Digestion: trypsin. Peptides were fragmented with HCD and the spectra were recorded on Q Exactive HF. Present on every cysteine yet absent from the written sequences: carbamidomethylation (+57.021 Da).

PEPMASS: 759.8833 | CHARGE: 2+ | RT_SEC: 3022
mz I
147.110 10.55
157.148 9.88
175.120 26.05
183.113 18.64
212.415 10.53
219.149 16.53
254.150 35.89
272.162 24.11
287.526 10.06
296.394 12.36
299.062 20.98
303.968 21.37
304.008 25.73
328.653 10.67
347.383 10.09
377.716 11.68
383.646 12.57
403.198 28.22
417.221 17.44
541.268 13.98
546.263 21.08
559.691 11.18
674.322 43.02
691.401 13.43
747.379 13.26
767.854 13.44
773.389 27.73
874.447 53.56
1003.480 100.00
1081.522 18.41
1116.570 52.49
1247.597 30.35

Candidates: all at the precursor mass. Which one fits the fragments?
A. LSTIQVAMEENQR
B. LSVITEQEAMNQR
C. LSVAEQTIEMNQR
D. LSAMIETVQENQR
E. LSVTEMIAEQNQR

Result: D, LSAMIETVQENQR. Ion matches (b and y): 3 for A, 2 for B, 2 for C, 11 for D and 3 for E.

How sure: confident
Matched peaks: y8 = 1003.480; y7 = 874.447; y9 = 1116.570; y5 = 674.322; b3-H2O = 254.150; y10 = 1247.597; b4 = 403.198; y6 = 773.389; y1 = 175.120; b3 = 272.162; y4 = 546.263; b2-H2O = 183.113; y3 = 417.221